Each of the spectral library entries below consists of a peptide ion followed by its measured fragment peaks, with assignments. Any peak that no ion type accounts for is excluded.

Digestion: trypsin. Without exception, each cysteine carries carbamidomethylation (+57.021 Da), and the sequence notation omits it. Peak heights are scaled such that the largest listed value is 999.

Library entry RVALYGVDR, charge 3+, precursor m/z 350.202
112.087 61 R-NH3 immonium
120.081 386 b2-NH3++
129.102 243 internal GV-CO
136.075 999 Y immonium
143.118 189 internal VA-CO
157.097 53 internal GV
157.108 33 y1-H2O
157.133 128 internal AL-CO
158.092 101 y1-NH3
171.113 33 internal VA
175.119 540 y1
185.128 46 internal AL
256.176 39 b2
273.119 91 y2-NH3
290.145 138 y2
299.218 103 a3
327.213 283 b3
389.213 57 y3
412.302 363 a4
429.208 24 y4-NH3
440.297 532 b4
446.234 544 y4
609.297 129 y5
660.380 27 b6
Confidence in the match: high

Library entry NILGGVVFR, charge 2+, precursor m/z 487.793
112.087 21 R-NH3 immonium
115.050 13 internal GG
120.081 226 F immonium
143.117 31 internal LG-CO
157.109 19 y1-H2O
158.092 41 y1-NH3
171.112 38 internal LG
175.118 215 y1
199.180 114 internal IL-CO
200.139 999 a2
211.108 13 b2-NH3
214.118 36 internal GGV
219.148 19 internal VF-CO
227.175 70 internal IL
228.134 267 b2
247.143 23 internal VF
305.160 51 y2-NH3
313.185 30 internal GGVV
322.186 42 y2
327.201 40 internal LGGV
341.217 47 b3
404.228 25 y3-NH3
421.254 29 y3
520.322 21 y4
577.343 81 y5
634.367 509 y6
730.421 28 y7-NH3
747.450 871 y7
Confidence in the match: high

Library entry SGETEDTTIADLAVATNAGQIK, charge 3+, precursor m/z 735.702
101.071 169 Q immonium
102.055 177 E immonium
129.102 398 y1-H2O
130.086 139 y1-NH3
145.060 196 b2
147.112 333 y1
260.196 143 y2
274.102 140 b3
299.170 84 internal GQI
300.154 249 internal IAD
442.252 80 y9-H2O++
445.274 289 y4
486.181 99 b5-H2O
504.192 98 b5
516.312 327 y5
619.218 111 b6
630.355 247 y6
702.252 74 b7-H2O
714.375 79 y7-NH3
720.264 103 b7
731.403 665 y7
784.428 133 y8-H2O
785.417 93 y8-NH3
802.439 999 y8
803.304 219 b8-H2O
821.312 167 b8
883.493 83 y9-H2O
884.486 88 y9-NH3
901.507 550 y9
916.385 264 b9-H2O
934.390 116 b9
972.545 345 y10
987.431 106 b10-H2O
1005.431 78 b10
1102.447 105 b11-H2O
1120.459 535 b11
Confidence in the match: high

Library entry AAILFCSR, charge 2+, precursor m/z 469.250
112.087 40 R-NH3 immonium
115.086 162 a2
120.081 342 F immonium
133.043 25 C(cam) immonium
143.081 133 b2
157.107 16 y1-H2O
157.133 134 internal AI-CO
158.092 66 y1-NH3
175.118 345 y1
185.128 93 internal AI
199.180 230 internal IL-CO
227.175 73 internal IL
228.169 24 a3
233.164 62 internal LF-CO
245.124 22 y2-NH3
256.165 221 b3
261.158 33 internal LF
262.150 56 y2
308.105 30 internal FC
405.153 69 y3-NH3
421.189 22 internal LFC
422.179 190 y3
552.221 43 y4-NH3
569.248 941 y4
665.302 28 y5-NH3
682.332 999 y5
795.415 236 y6
866.451 31 y7
Confidence in the match: high

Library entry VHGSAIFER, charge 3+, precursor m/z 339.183
102.055 41 E immonium
110.071 175 H immonium
112.087 30 R-NH3 immonium
120.081 704 F immonium
157.108 18 y1-H2O
158.092 74 y1-NH3
175.119 654 y1
195.087 66 internal HG
209.139 45 a2
226.118 139 y3++
237.134 363 b2
249.123 99 internal FE-CO
264.109 24 internal HGS-H2O
277.118 55 internal FE
282.120 44 internal HGS
286.150 54 y2-H2O
287.134 52 y2-NH3
294.156 77 b3
304.161 322 y2
353.156 100 internal HGSA
363.177 88 b4-H2O
381.187 120 b4
424.229 164 a5
433.218 20 y3-H2O
434.213 304 b5-H2O
451.229 999 y3
452.226 591 b5
537.313 28 a6
564.316 17 y4
565.309 96 b6
Confidence in the match: high